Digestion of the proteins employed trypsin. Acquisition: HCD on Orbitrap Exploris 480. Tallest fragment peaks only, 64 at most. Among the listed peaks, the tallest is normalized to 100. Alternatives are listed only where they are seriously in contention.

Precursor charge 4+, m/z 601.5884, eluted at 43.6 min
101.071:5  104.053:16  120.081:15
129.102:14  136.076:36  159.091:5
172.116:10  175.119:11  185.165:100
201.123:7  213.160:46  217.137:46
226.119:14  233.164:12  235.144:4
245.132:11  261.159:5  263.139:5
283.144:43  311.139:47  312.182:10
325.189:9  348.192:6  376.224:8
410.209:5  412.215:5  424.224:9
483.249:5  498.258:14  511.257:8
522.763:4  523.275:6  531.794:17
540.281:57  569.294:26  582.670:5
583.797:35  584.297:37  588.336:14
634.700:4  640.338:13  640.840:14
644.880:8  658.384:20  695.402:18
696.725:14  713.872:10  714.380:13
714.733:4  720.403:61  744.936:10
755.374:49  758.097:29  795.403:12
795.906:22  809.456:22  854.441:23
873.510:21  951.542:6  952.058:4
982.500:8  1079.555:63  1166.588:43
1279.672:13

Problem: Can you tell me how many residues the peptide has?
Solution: It contains 22 residues.

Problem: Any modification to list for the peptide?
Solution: No modification to report.

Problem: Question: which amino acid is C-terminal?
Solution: Arginine (R).

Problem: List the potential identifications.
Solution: MLADAGVKEVTLLGQIVNRYGR - confident, 99%

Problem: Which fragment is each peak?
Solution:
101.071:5[immonium Q]  104.053:16[immonium M]  120.081:15[n/a]
129.102:14[n/a]  136.076:36[immonium Y]  159.091:5[n/a]
172.116:10[n/a]  175.119:11[y1]  185.165:100[n/a]
201.123:7[n/a]  213.160:46[n/a]  217.137:46[a2]
226.119:14[n/a]  233.164:12[n/a]  235.144:4[n/a]
245.132:11[b2]  261.159:5[n/a]  263.139:5[n/a]
283.144:43[n/a]  311.139:47[n/a]  312.182:10[n/a]
325.189:9[n/a]  348.192:6[n/a]  376.224:8[n/a]
410.209:5[n/a]  412.215:5[n/a]  424.224:9[n/a]
483.249:5[n/a]  498.258:14[n/a]  511.257:8[n/a]
522.763:4[n/a]  523.275:6[n/a]  531.794:17[y9++]
540.281:57[n/a]  569.294:26[n/a]  582.670:5[y15+++]
583.797:35[n/a]  584.297:37[n/a]  588.336:14[y10++]
634.700:4[y17+++]  640.338:13[n/a]  640.840:14[n/a]
644.880:8[y11++]  658.384:20[y18+++]  695.402:18[y12++]
696.725:14[y19+++]  713.872:10[n/a]  714.380:13[n/a]
714.733:4[n/a]  720.403:61[y20+++]  744.936:10[y13++]
755.374:49[n/a]  758.097:29[y21+++]  795.403:12[n/a]
795.906:22[n/a]  809.456:22[y14++]  854.441:23[n/a]
873.510:21[y15++]  951.542:6[y17++]  952.058:4[n/a]
982.500:8[n/a]  1079.555:63[n/a]  1166.588:43[n/a]
1279.672:13[n/a]
Probably co-isolated: IVYFISPQVWAWHR/3 at m/z 601.32, with b2 213.16, b3 376.22, y3 498.26, y4 569.29, y5 755.37, y6 854.44, y7 982.50, y8 1079.56, y9 1166.59, y10 1279.67